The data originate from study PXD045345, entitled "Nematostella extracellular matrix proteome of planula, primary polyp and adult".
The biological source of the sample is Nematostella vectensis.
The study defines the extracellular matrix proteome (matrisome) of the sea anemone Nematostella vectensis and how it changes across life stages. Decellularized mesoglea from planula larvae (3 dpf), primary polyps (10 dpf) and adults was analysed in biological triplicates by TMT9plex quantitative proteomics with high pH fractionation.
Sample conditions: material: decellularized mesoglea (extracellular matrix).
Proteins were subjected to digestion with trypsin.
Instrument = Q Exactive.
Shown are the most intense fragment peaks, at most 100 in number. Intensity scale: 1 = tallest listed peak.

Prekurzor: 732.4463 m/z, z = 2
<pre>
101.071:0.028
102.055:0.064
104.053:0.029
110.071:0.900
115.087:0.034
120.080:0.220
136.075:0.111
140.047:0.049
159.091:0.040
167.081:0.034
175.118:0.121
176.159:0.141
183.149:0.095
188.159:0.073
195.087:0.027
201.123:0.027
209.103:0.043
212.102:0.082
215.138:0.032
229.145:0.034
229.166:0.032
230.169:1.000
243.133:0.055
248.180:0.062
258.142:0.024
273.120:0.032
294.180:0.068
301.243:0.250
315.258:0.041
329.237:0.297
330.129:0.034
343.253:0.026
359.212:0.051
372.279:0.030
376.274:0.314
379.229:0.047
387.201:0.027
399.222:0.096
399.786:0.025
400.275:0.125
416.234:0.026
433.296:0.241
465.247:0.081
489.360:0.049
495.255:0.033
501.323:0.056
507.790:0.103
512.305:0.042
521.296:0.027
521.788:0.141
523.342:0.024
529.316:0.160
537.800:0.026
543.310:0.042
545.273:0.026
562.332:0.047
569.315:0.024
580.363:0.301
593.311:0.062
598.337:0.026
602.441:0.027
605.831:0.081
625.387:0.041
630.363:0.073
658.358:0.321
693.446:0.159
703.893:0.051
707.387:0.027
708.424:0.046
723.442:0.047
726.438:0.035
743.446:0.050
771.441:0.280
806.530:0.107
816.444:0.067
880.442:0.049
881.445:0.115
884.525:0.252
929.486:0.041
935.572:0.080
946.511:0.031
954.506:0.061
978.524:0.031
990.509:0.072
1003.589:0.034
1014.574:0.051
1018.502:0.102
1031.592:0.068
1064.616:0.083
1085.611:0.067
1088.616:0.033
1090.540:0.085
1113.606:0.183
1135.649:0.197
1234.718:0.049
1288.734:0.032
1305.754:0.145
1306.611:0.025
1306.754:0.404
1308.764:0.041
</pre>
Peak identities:
mz,ion
376.274,y1
433.296,y2
580.363,y3
693.446,y4
806.530,y5
935.572,y6
1064.616,y7
1135.649,y8
329.237,b1
400.275,b2
529.316,b3
658.358,b4
771.441,b5
884.525,b6
1031.592,b7
1088.616,b8
301.243,a1
372.279,a2
501.323,a3
630.363,a4
743.446,a5
723.442,prec-H2O++
330.129,AEE internal
102.055,immonium E
120.080,immonium F
230.169,intact tag
Match: [+229.1629]-VAEEIIFGK[+229.1629]
Certainty: confident, 99%
Elemental formula: C63[13C]8H116N12[15N]2O18
Calculated monoisotopic mass: 1462.8801 Da
Share of listed intensity explained: 48%
Bonds covered: 8 of 8
Protein's organism: Nematostella vectensis
Neutral mass: 1462.878 Da
Residues the ladder does not order: none